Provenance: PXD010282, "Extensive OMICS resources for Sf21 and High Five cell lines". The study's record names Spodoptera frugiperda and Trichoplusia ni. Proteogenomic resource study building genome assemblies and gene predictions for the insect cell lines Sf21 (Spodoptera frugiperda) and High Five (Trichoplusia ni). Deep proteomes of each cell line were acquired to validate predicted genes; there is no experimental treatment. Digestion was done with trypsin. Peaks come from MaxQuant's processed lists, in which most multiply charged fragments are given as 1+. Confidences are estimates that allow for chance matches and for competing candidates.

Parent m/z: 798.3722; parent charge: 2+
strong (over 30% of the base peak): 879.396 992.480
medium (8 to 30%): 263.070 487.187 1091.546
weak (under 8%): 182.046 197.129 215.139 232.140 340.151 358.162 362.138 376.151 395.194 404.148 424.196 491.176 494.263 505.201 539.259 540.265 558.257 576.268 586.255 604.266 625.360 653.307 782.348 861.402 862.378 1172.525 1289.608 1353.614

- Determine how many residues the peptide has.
  13 residues in total.

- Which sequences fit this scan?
    EIDM(ox)VLPENSYNR	0.99

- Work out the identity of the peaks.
  539.259  y4
653.307  y5
782.348  y6
879.396  y7
992.480  y8
1091.546  y9
1353.614  y11
358.162  b3
505.201  b4
604.266  b5
862.378  y7-NH3
1289.608  y11-CH4SO
340.151  b3-H2O
487.187  b4-H2O
540.265  b5-CH4SO
586.255  b5-H2O
215.139  a2
576.268  a5
263.070  int(DM(ox))
362.138  int(DM(ox)V)

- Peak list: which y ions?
  y4, y5, y6, y7, y8, y9 and y11.

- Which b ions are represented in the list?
  b3, b4 and b5.

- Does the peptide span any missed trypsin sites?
  Count: 0.

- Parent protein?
  Serine/arginine repetitive matrix protein 1-like (LOC113499216, A0A7E5W4H0, Trichoplusia ni), residues 52 to 64.